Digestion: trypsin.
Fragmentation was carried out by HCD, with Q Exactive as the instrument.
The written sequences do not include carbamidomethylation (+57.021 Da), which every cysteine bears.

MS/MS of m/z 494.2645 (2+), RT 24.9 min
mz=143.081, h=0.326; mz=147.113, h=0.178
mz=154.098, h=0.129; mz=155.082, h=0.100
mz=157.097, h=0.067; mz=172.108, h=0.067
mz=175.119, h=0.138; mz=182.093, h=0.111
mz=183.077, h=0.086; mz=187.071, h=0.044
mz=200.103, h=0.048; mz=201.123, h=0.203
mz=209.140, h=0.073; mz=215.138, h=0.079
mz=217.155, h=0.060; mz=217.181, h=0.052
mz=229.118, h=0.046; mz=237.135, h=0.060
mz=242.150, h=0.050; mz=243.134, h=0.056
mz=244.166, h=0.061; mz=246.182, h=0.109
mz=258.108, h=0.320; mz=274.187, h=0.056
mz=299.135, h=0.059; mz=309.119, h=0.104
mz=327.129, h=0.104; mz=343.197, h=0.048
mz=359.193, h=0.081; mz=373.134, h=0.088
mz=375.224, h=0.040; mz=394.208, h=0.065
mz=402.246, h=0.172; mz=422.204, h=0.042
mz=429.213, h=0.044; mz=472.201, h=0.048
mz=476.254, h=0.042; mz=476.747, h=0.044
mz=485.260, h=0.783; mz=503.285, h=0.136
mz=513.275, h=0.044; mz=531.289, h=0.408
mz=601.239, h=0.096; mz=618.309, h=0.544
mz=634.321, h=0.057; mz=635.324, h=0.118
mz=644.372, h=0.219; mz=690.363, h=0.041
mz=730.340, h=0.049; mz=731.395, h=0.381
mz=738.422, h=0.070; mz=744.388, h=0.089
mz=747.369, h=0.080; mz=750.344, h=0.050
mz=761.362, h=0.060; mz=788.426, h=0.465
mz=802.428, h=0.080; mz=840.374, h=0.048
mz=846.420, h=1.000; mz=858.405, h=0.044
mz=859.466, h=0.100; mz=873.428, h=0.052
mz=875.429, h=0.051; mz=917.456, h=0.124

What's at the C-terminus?
R = arginine.

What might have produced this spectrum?
QAGSLEQVR (very high)

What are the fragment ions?
172.108 a2
175.119 y1
182.093 b2-H2O
183.077 b2-NH3
200.103 b2
274.187 y2
327.129 b4-NH3
402.246 y3
485.260 precursor-H2O 2+
513.275 y4-H2O
531.289 y4
644.372 y5
788.426 y7
859.466 y8